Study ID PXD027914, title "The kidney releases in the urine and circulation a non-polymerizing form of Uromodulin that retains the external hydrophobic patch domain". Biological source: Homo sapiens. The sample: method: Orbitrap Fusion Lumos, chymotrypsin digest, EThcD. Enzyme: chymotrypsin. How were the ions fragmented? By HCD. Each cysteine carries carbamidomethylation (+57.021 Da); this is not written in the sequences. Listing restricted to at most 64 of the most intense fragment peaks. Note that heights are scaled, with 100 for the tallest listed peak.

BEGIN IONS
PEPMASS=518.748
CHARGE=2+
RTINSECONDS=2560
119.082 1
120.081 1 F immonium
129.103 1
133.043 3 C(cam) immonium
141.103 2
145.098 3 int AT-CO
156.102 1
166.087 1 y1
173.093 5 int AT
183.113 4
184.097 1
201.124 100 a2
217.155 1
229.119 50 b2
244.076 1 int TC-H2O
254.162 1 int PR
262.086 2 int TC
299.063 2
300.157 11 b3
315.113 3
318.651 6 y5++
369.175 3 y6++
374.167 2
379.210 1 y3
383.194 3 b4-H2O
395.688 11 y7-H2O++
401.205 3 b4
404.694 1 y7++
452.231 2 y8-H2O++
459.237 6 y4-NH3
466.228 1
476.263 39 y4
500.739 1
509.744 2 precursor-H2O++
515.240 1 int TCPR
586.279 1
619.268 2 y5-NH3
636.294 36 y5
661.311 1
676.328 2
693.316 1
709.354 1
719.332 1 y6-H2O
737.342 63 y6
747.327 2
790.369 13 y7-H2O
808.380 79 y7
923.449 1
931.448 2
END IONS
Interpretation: DLATCPRGF
Estimated probability: 99%
PTMs: only the fixed ones; Molecular formula: C44H69N13O14S; Monoisotopic mass: 1035.4808 Da; Backbone bonds with an ion: 6 of 8; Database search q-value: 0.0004; Neutral mass: 1035.481 Da; Peptide ends: one end was not made by the enzyme; Residues the ladder does not order: D1-L2, R7-G8